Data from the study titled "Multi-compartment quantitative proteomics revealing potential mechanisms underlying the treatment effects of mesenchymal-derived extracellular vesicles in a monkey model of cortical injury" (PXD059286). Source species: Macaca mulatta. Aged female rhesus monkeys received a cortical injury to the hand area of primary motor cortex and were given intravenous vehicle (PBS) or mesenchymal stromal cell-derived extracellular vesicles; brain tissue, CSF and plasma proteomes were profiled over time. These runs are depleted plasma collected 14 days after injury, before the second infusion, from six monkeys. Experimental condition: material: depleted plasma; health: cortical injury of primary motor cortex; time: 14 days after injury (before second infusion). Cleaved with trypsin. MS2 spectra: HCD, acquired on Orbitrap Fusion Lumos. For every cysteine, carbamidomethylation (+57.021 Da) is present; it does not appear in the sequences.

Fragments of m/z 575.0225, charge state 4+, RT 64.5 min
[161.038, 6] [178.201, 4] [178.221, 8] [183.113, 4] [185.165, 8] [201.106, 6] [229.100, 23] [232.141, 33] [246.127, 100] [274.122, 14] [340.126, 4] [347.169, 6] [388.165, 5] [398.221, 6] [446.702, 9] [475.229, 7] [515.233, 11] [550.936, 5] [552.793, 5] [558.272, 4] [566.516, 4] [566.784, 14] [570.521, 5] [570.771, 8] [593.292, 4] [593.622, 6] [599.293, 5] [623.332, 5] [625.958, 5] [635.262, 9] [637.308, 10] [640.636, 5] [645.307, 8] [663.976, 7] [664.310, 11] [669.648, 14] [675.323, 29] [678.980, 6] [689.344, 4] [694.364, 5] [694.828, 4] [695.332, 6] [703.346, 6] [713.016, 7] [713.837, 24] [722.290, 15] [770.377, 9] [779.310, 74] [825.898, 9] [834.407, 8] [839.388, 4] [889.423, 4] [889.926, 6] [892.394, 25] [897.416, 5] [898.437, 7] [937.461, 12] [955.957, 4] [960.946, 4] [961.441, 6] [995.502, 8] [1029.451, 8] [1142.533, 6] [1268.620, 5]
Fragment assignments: 232.14 [y2 +GR], 347.17 [y3 +D], 475.23 [y4 +Q], 635.26 [y5 +C], 722.29 [y6 +S], 779.31 [y7 +G], 892.39 [y8 +I], 446.70 [y8++], 1029.45 [y9 +H], 515.23 [y9++], 1142.53 [y10 +L], 645.31 [y11++ +F], 713.84 [y12++ +H], 770.38 [y13++ +L], 834.41 [y14++ +Q], 898.44 [y15++ +Q], 599.29 [y15+++], 637.31 [y16+++ +N], 675.32 [y17+++ +N], 713.02 [y18+++ +L], 274.12 [b2 +CL], 388.17 [b3 +N], 1268.62 [b10], 703.35 [b11++ +H], 825.90 [y14-NH3++], 889.93 [y15-NH3++], 694.83 [b11-NH3++], 246.13 [a2], 570.52 [precursor-H2O++++], 570.77 [precursor-NH3++++], 398.22 [int(LHF)], 695.33 [b11-NH3++ M+1]
Candidate sequences:
1. CLNNQQLHFLHIGSCQDGR	almost certain
Modified residues: only the fixed ones
Molecular formula: C95H149N33O30S2
Mass error: +0.8 ppm
Measured neutral mass: 2296.061 Da